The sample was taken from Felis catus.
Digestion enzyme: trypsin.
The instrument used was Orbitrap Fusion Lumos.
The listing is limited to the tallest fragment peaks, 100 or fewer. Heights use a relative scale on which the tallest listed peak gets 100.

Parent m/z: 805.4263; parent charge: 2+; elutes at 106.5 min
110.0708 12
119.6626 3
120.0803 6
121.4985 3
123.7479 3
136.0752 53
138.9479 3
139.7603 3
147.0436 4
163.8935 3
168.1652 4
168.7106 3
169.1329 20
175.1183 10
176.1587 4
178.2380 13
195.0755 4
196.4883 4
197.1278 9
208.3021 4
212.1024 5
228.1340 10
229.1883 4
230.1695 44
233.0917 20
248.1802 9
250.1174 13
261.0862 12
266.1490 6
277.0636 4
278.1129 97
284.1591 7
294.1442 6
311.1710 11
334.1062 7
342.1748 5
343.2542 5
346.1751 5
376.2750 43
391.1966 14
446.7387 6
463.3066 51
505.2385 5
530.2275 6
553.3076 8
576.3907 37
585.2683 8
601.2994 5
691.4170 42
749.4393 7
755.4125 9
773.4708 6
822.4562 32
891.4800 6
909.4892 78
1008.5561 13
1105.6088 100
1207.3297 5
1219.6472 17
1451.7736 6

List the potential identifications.
YNINPVSMDISK(tmt)
Confidence: almost certain

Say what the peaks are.
136.0752 (Imm-Y), 169.1329 (int(PV-CO)), 197.1278 (int(PV)), 212.1024 (int(NP)), 228.1340 (int(NI)), 230.1695 (intact tag), 250.1174 (a2), 261.0862 (b2-NH3), 266.1490 (int(PVS-H2O)), 278.1129 (b2), 284.1591 (int(PVS)), 311.1710 (int(NPV)), 334.1062 (int(SMD)), 342.1748 (int(NIN)), 376.2750 (y1), 391.1966 (b3), 446.7387 (y6-NH3^2), 463.3066 (y2), 505.2385 (b4), 530.2275 (int(PVSMD)), 553.3076 (y8^2), 576.3907 (y3), 585.2683 (b5-NH3), 691.4170 (y4), 822.4562 (y5), 891.4800 (y6-H2O), 909.4892 (y6), 1008.5561 (y7), 1105.6088 (y8), 1219.6472 (y9)

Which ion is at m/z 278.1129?
m/z 278.1129 is b2: the first 2 residues (YN), charge 1+.

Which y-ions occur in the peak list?
y1, y2, y3, y4, y5, y6, y7, y8 and y9.